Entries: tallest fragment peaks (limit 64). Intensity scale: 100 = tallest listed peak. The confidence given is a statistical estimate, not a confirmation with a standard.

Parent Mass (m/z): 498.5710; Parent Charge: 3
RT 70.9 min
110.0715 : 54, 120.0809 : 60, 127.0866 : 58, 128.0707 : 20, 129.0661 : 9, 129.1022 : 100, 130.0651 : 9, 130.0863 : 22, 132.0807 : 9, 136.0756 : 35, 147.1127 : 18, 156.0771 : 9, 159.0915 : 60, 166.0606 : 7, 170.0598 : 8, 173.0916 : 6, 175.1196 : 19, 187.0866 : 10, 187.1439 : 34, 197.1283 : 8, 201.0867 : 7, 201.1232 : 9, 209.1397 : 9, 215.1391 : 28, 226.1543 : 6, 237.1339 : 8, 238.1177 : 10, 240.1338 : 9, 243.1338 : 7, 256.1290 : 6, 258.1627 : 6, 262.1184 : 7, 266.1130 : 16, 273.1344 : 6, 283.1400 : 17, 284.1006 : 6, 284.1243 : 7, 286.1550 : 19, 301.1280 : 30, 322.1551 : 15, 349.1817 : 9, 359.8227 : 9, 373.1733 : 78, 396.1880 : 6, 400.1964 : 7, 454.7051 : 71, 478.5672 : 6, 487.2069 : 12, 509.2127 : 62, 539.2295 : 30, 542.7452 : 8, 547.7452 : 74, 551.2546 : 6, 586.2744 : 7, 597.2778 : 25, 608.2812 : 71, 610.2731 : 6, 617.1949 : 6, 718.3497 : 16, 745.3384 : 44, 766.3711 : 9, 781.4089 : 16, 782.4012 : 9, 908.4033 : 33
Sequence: (carb)-EKVWYHVC(cam)SSR - confident
Modifications: carbamylation on the N-terminus and carbamidomethylation on C8
Chemical formula: C65H96N20O19S
Precursor mass error: +2.0 ppm
Intensity explained: 56%
Protein: ATP-dependent RNA helicase DDX1 (DDX1, Q92499)
Position in protein: 624-634
Organism: Homo sapiens
Measured neutral mass: 1492.691 Da
Order taken from the database: E1-K2
Annotated peaks: [(373.1733, "y6 2+"), (547.7452, "y8 2+"), (608.2812, "y5"), (454.7051, "y7 2+"), (509.2127, "y4"), (159.0915, "immonium W"), (110.0715, "immonium H"), (745.3384, "y6"), (136.0756, "immonium Y"), (908.4033, "y7"), (301.1280, "YH internal"), (539.2295, "y8-NH3 2+"), (597.2778, "y9 2+"), (175.1196, "y1"), (286.1550, "VW internal"), (283.1400, "b2-H2O"), (487.2069, "WYH internal"), (349.1817, "y3"), (209.1397, "HV-CO internal"), (237.1339, "HV internal"), (284.1243, "b2-NH3"), (400.1964, "YHV internal"), (586.2744, "VWYH internal"), (273.1344, "YH-CO internal")]

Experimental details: The sample derives from Homo sapiens. The sample: strain: LoVo. Proteins were digested with trypsin. Fragmentation technique: HCD.